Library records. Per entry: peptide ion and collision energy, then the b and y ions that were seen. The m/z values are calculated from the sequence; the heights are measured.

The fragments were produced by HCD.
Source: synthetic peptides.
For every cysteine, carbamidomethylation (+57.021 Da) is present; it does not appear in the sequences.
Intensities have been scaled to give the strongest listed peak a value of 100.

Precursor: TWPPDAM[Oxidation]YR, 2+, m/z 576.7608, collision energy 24
- 175.119[1.0] y1
- 288.134[11.9] b2
- 338.182[2.7] y2
- 384.671[1.2] y6 2+
- 433.197[100.0] y7 2+
- 526.237[0.3] y8 2+
- 556.255[0.8] y4
- 671.282[0.4] y5
- 768.334[5.8] y6
- 865.387[23.1] y7

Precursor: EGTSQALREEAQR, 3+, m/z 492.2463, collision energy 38
- 175.119[56.6] y1
- 187.071[13.0] b2
- 252.132[7.7] y4 2+
- 374.215[20.9] y3
- 394.704[22.2] y6 2+
- 451.246[27.6] y7 2+
- 486.765[100.0] y8 2+
- 503.257[19.3] y4
- 550.794[46.7] y9 2+
- 594.310[84.0] y10 2+
- 632.300[12.7] y5
- 644.834[16.2] y11 2+
- 673.345[17.4] y12 2+
- 788.401[5.2] y6

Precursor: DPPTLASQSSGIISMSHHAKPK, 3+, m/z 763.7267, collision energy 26
- 147.113[6.7] y1
- 213.087[17.1] b2
- 244.166[7.7] y2
- 411.187[7.9] b4
- 524.271[12.9] b5
- 595.309[6.3] b6
- 740.390[14.1] y14 2+
- 847.936[29.0] y16 2+
- 883.454[62.0] y17 2+
- 939.996[17.6] y18 2+
- 990.520[13.7] y19 2+
- 1022.520[6.1] y9
- 1023.507[6.2] b20 2+
- 1039.047[100.0] y20 2+

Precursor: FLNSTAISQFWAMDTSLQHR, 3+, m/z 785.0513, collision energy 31
- 175.119[31.4] y1
- 261.160[52.8] b2
- 312.178[25.3] y2
- 375.203[13.0] b3
- 440.236[18.9] y3
- 494.237[11.8] y8 2+
- 553.320[13.3] y4
- 640.353[21.5] y5
- 696.330[8.8] y11 2+
- 741.400[47.9] y6
- 803.875[30.1] y13 2+
- 856.427[56.3] y7
- 860.417[9.4] y14 2+
- 895.936[20.7] y15 2+
- 987.468[54.9] y8
- 989.976[11.7] y17 2+
- 1046.997[10.7] y18 2+
- 1058.505[100.0] y9
- 1244.584[68.7] y10
- 1391.652[37.8] y11
- 1519.711[11.5] y12
- 1606.743[20.1] y13